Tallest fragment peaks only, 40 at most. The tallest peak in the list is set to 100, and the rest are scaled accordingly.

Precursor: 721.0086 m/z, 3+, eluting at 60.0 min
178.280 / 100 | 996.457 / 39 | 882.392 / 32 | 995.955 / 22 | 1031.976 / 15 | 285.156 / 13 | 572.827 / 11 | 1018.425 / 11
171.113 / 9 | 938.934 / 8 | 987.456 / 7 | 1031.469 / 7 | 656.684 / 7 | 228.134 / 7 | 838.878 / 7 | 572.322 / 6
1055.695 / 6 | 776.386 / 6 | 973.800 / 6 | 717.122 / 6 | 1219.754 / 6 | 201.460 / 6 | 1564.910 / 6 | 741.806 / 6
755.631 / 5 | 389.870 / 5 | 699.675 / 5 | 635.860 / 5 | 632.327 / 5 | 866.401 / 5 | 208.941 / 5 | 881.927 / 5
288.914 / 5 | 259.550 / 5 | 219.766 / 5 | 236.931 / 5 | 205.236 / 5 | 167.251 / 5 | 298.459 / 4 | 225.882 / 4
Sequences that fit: {"VANISEFLDDKM[+15.9949]TTEEFR": 0.90}
Chemical formula: C93H145N23O34S
Mass error: -0.2 ppm
Cleavages seen: 5 of 17
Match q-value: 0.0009
Protein match: Lipoate-protein ligase LplJ (lplJ, O07608)
Species: Bacillus subtilis
Precursor neutral mass: 2160.004 Da
Order taken from the database: E6-R18
Assignments:
171.113 b2
285.156 b3
699.675 p-CH4SO+++
838.878 y13++
882.392 y14++
938.934 y15++
995.955 y16++
996.457 y16++ isotope
1031.469 y17++
1031.976 y17++ isotope

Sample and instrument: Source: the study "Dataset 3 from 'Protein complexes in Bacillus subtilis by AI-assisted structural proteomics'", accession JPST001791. Material from Bacillus subtilis subsp. subtilis str. 168 was analysed. The sample: strain: 168; material: cells, soluble proteome; treatment: in-cell crosslinking with DSSO; extract: crosslinked peptides enriched by cation exchange and size exclusion chromatography. Digestion protease: trypsin. Acquisition was done on Orbitrap Fusion Lumos.